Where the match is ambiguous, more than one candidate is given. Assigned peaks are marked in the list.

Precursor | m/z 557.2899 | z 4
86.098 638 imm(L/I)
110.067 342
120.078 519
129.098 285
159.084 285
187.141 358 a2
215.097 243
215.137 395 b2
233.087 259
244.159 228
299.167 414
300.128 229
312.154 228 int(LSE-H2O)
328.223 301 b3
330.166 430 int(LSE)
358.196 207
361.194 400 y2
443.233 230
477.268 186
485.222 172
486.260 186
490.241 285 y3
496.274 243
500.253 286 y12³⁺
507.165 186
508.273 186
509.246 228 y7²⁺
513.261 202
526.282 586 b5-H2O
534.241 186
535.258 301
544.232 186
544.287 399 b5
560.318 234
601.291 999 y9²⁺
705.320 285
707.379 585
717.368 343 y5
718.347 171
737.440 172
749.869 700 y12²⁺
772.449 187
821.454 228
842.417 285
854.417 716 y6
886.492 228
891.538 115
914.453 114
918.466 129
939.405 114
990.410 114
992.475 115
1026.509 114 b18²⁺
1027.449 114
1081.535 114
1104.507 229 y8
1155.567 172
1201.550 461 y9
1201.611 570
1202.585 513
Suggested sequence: TILSELAPSLPSYHNLEWR (confidence 0.99)
Molecular formula: C102H156N26O30
Theoretical neutral mass: 2225.1481 Da
Bond coverage: 12 of 18
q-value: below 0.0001
Protein match: COMM domain-containing protein 2 (COMMD2, Q86X83)
Residues: 112-130
Protein's organism: Homo sapiens

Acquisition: Taxon: Homo sapiens. The digestion used trypsin. Measurements were performed with TripleTOF 5600 as the instrument.